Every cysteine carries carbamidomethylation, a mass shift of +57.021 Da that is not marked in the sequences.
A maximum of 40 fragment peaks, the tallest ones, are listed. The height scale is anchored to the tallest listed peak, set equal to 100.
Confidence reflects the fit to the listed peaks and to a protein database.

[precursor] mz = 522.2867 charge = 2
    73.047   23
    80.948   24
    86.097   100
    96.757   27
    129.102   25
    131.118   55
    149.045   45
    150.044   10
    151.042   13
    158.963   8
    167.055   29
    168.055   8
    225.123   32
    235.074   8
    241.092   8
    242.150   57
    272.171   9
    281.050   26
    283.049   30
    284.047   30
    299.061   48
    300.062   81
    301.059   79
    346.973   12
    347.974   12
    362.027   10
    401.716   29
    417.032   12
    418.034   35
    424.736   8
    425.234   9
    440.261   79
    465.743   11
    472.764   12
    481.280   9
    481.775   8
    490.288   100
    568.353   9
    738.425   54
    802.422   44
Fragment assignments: imm L/I 86.097, b2-NH3 225.123, b2 242.150, y2 272.171, y7^2+ 401.716, y4 440.261, y8^2+ 465.743, parent-CH4SO^2+ 490.288, y5 568.353, y7-CH4SO 738.425, y7 802.422
Plausible peptides:
  LQSM[Oxidation]KPAPR 99%
Modifications: oxidation on M4 | Protein: Uncharacterized protein (TRIADDRAFT_61913, B3SCB6) | Protein positions: 166-174 | Observed mass: 1042.559 Da | Order not shown by the fragments: S3-M4, P6-A7, P8-R9

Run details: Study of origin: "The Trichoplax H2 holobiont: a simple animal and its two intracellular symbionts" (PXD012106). The sample was obtained from Trichoplax sp. H2. Recorded for this sample: material: whole animals. The digestion used trypsin. Acquired on Q Exactive with HCD.